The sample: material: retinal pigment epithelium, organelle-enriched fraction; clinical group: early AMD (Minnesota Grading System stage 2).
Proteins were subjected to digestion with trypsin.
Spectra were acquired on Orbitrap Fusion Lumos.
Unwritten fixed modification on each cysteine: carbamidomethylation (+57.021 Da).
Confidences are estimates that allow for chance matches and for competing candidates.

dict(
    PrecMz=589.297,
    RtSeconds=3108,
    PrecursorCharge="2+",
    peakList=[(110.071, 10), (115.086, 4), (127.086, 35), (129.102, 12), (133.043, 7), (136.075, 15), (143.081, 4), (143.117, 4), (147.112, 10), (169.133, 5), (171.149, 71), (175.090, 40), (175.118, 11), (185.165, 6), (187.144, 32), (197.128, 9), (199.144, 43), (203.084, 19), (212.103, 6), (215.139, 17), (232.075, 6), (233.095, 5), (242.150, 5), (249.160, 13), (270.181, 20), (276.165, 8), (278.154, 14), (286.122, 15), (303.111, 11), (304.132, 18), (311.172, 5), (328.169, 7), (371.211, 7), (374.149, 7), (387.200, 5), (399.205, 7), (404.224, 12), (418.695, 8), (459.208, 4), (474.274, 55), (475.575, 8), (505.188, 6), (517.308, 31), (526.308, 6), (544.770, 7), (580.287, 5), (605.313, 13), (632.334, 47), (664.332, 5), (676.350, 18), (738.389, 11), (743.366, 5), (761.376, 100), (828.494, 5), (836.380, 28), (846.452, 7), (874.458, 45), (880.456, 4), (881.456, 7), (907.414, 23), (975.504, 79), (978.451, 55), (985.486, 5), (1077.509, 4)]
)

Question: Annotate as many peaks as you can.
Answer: y1 at 175.118; y2 at 276.165; y3 at 404.224; y4 at 517.308; y5 at 632.334; y6 at 761.376; y7 at 874.458; y8 at 975.504; b2 at 203.084; b3 at 304.132; y3-NH3 at 387.200; y6-H2O at 743.366; y9-H2O 2+ at 544.770; b3-H2O at 286.122; b4-H2O at 399.205; a2 at 175.090; precursor-H2O 2+ at 580.287; int(TL-CO) at 187.144; int(TL-H2O) at 197.128; int(TL) at 215.139; int(MT) at 233.095; int(IQ) at 242.150; int(TLED) at 459.208

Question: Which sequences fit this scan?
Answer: AMTLEDIQTR, probability 99%
Probable second peptide in the scan: VVAACAMPVMK, charge 2, m/z 588.80; its peaks: y1 at 147.112; b2 at 199.144; b3 at 270.181; y2 at 278.154; y4 at 474.274; y5 at 605.313; y6 at 676.350; y7 at 836.380; y8 at 907.414; y9 at 978.451